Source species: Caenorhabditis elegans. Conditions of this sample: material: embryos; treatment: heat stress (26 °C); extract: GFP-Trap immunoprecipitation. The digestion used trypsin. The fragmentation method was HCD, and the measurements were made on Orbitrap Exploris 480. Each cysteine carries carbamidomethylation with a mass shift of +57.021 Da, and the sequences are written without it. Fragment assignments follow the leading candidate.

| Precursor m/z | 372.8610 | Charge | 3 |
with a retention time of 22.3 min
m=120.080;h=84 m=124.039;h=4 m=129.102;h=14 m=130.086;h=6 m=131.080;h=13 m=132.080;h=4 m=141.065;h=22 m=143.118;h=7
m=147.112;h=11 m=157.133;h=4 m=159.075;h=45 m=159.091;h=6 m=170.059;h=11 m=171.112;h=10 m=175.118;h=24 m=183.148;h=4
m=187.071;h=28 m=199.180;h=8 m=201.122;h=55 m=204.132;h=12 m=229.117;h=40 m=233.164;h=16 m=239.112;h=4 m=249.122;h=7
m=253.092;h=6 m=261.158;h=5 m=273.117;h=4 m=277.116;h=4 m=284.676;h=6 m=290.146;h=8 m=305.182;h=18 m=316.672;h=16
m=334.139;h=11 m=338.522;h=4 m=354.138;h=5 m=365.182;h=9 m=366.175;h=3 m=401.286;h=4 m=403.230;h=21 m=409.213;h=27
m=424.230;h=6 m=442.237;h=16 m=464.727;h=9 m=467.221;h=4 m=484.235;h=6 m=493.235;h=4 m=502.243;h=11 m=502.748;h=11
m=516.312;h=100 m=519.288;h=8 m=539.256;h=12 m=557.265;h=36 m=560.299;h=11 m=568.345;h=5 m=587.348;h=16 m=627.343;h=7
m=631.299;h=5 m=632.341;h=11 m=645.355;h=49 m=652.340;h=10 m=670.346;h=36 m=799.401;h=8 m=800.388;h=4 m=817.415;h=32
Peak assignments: y1 (147.112), y2 (204.132), y3 (305.182), y4 (442.237), y5 (557.265), y6 (670.346), y7 (817.415), y7++ (409.213), y9++ (502.243), b2 (171.112), b5 (560.299), y1-H2O (129.102), y1-NH3 (130.086), y4-H2O (424.230), y5-H2O (539.256), y6-H2O (652.340), y7-H2O (799.401), y7-NH3 (800.388), y8-H2O++ (464.727), y9-H2O++ (493.235), a2 (143.118), GEF internal (334.139), DHT internal (354.138), IDH internal (366.175), IDHT internal (467.221), immonium F (120.080), y9++ iso1 (502.748)
Potential peptides:
#1 IGEFIDHTGK, probability 99%
Modifications: none
Error: +0.0 ppm
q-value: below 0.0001
From protein: Piwi-like protein ergo-1 (ergo-1, O61931)
Residues: 911-920
Order taken from the database: none